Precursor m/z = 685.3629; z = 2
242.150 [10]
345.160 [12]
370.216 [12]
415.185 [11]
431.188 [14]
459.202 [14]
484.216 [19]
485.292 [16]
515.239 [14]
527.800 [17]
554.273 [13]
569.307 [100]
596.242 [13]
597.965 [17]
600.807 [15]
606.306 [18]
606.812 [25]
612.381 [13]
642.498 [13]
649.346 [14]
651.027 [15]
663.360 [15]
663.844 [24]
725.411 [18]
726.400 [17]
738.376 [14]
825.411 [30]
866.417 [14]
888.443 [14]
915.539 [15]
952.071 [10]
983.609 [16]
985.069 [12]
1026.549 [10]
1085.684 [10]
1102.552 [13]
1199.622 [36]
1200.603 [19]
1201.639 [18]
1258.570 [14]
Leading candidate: (cam)-LPDVYGVFQFK
ID confidence: 40%
Measured neutral mass: 1368.711 Da
Peak annotations: 569.307 (y4), 725.411 (y6), 1102.552 (y9), 1199.622 (y10)

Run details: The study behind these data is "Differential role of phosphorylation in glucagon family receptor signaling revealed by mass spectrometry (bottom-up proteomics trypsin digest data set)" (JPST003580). Sampled organism(s): Homo sapiens. Sample details: strain: FreeStyle 293-F; material: cells; treatment: biotinylated GCGR agonist; dose: 1 µM; time: 10 min. For digestion, trypsin was used.